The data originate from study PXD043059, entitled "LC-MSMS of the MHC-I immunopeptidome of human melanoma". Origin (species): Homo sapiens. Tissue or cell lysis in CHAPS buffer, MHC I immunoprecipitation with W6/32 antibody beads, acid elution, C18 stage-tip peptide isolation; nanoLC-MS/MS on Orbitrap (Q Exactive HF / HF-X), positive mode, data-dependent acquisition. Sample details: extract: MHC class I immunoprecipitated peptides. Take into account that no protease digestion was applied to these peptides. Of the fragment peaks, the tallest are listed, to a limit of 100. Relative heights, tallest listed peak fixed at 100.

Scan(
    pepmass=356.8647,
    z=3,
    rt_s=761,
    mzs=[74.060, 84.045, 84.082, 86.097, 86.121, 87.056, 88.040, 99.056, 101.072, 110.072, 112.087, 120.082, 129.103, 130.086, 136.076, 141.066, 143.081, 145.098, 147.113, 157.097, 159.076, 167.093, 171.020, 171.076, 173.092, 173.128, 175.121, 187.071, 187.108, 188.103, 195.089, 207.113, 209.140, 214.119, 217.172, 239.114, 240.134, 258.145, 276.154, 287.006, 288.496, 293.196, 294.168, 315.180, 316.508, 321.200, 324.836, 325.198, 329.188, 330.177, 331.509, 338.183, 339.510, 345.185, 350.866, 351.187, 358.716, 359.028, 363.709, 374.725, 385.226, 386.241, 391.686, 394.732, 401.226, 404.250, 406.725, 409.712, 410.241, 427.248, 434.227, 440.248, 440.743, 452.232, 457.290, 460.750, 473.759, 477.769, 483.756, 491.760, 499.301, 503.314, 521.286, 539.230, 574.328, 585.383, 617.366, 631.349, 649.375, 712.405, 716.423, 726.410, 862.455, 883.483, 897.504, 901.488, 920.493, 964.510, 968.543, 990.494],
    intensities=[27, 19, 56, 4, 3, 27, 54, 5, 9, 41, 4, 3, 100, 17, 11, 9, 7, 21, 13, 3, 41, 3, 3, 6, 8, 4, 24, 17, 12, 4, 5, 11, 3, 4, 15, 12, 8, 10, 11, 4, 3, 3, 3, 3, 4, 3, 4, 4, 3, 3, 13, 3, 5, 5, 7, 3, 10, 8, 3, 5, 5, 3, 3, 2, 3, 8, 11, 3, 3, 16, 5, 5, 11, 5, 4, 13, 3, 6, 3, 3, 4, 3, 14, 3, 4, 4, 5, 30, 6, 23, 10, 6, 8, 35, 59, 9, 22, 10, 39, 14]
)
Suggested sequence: NTHVNVKEK
Confidence in the match: 99%
Lower-ranked matches: none in contention
Modifications: none | Calculated monoisotopic mass: 1067.5724 Da | Protein: SPATS2-like protein (SPATS2L, Q9NUQ6) | Precursor neutral mass: 1067.572 Da
Labelled peaks: 74.060 [y1++], 84.045 [E-H2O immonium], 84.082 [K-NH3 immonium], 87.056 [a1], 110.072 [H immonium], 129.103 [y1-H2O], 130.086 [y1-NH3], 147.113 [y1], 188.103 [a2], 258.145 [y2-H2O], 276.154 [y2], 350.866 [parent-H2O+++], 351.187 [parent-NH3+++], 358.716 [y6++], 386.241 [y3-H2O], 404.250 [y3], 427.248 [y7++], 452.232 [b4], 477.769 [y8++], 503.314 [y4], 617.366 [y5], 716.423 [y6]